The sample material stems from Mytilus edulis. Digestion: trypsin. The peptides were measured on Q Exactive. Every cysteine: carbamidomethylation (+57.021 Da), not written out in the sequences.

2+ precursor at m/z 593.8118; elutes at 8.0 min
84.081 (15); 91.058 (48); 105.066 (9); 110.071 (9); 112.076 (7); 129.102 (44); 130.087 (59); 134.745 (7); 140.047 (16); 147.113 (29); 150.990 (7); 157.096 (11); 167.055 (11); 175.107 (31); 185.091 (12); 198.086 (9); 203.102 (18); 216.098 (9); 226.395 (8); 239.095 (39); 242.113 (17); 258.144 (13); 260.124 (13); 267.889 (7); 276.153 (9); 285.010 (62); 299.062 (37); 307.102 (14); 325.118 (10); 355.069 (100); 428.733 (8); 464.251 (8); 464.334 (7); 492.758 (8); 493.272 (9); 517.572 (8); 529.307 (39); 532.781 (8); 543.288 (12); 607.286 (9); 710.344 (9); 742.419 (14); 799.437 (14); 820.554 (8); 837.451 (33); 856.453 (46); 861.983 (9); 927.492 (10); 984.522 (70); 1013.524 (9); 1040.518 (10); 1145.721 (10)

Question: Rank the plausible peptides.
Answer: TTGAGGPNRVEK
P(correct): 0.99

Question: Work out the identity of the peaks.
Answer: y10 (984.522) | y1-NH3 (130.087) | y8 (856.453) | y1-H2O (129.102) | a2 (175.107) | y1 (147.113) | b2 (203.102) | b3-H2O (242.113) | imm. K-NH3 (84.081) | y6 (742.419) | y7 (799.437) | y2-H2O (258.144) | b3 (260.124) | b2-H2O (185.091) | y11²⁺ (543.288) | b11 (1040.518) | y9 (927.492) | y2 (276.153) | y10²⁺ (492.758) | y8²⁺ (428.733) | y9²⁺ (464.251)

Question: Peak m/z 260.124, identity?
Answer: That's b3 at m/z 260.124, in other words the first 3 residues (TTG), charge 1+.

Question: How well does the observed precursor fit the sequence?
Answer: The m/z calculates to 593.8124, so the error is -1.0 ppm.